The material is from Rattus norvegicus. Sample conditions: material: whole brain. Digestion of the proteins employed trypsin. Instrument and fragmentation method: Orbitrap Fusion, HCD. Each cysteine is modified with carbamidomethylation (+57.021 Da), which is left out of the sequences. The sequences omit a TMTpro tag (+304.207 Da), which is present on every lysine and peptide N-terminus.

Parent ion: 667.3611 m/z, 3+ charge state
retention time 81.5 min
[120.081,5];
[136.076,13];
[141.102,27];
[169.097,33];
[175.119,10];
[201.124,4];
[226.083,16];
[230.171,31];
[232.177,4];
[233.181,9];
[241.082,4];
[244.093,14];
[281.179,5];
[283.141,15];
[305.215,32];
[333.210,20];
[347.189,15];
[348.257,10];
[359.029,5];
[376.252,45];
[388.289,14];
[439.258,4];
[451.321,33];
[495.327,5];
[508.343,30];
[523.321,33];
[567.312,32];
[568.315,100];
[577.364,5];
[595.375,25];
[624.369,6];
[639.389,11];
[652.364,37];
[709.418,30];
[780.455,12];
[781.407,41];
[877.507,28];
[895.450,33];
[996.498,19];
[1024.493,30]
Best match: AFEENEVPANSGK [0.99]
Formula: C75[13C]14H140N18[15N]4O29
Calculated mass: 1999.0508 Da
Explained intensity: 67%
Bond coverage: 12 of 12
Protein: Oxysterol-binding protein-related protein 1 (Osbpl1a, Q8K4M9)
Organism: Rattus norvegicus
Measured neutral mass: 1999.061 Da
Order taken from the database: none
Labelled peaks:
120.081 immonium F
141.102 internal PA-28
169.097 internal PA
226.083 internal EN-18
244.093 internal EN
283.141 internal PAN
305.215 intact tag
348.257 a1
376.252 b1
439.258 y6^2
451.321 y1
495.327 a2
508.343 y2
523.321 b2
577.364 y3-18
595.375 y3
624.369 a3
652.364 b3
709.418 y4
780.455 y5
781.407 b4
877.507 y6
895.450 b5
996.498 a6
1024.493 b6